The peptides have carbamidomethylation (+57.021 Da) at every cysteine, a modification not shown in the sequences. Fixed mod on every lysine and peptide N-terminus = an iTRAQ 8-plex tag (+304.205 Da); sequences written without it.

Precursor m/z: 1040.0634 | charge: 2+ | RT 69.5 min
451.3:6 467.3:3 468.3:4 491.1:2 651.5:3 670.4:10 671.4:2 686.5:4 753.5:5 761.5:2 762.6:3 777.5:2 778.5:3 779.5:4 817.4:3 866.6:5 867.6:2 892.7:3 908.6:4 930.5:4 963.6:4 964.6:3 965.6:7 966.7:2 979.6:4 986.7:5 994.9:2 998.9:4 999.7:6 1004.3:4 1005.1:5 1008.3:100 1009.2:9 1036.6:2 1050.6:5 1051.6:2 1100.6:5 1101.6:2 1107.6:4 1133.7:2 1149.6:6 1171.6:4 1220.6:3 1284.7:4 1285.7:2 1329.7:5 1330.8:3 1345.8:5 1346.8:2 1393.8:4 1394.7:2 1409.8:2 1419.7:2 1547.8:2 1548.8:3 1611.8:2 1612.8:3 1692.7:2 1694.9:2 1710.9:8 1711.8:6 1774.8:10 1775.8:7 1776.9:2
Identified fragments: 451.3 y1 | 651.5 y3 | 779.5 y4 | 892.7 y5 | 963.6 y6 | 1133.7 y8 | 1409.8 y10 | 468.3 b1 | 670.4 b3 | 761.5 y4-H2O | 671.4 b3 isotope | 964.6 y6 isotope
Rank 1: YSDM[Dioxidation]IVAAIQAEK (low)
Precursor neutral mass: 2078.112 Da

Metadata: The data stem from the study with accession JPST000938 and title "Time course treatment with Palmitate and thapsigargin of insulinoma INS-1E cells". Material from Rattus rattus was analysed. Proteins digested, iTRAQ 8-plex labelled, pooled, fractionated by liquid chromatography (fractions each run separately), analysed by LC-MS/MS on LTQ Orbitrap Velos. Recorded for this sample: material: INS-1E insulinoma cells; strain: INS-1E. Cleaved with trypsin. Fragmentation by CID; spectra measured on LTQ Orbitrap Velos. Low-resolution MS/MS; allow 0.5 m/z on fragment masses.